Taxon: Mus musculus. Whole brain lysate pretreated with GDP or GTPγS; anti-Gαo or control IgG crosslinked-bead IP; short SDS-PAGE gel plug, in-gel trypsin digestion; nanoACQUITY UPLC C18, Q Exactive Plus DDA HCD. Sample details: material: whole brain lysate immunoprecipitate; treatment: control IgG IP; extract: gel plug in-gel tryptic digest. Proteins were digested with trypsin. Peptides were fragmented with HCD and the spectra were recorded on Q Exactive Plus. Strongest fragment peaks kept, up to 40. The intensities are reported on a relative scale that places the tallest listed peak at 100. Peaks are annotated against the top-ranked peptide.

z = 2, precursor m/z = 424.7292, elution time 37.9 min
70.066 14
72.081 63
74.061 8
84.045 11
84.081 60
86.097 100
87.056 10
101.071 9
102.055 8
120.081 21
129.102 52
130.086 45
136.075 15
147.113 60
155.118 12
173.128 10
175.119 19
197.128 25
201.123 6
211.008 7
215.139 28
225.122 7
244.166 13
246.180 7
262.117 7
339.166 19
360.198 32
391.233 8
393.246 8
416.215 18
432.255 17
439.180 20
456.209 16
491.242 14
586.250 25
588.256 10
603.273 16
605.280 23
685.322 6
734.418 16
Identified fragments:
- y1, 147.113
- y2, 246.180
- y3, 393.246
- b1, 155.118
- b4, 456.209
- b5, 603.273
- y1-H2O, 129.102
- y1-NH3, 130.086
- y4-NH3, 491.242
- y6-NH3^2, 339.166
- b4-NH3, 439.180
- b5-NH3, 586.250
- b6-NH3, 685.322
- precursor-NH3^2, 416.215
- imm. V, 72.081
- imm. E-H2O, 84.045
- imm. K-NH3, 84.081
- imm. E, 102.055
- imm. F, 120.081
Call: [Delta:H(2)C(2)]-KGEDFVK (90%)
Bond coverage: 4 of 6; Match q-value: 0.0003; Organism: Mus musculus; Observed mass: 847.444 Da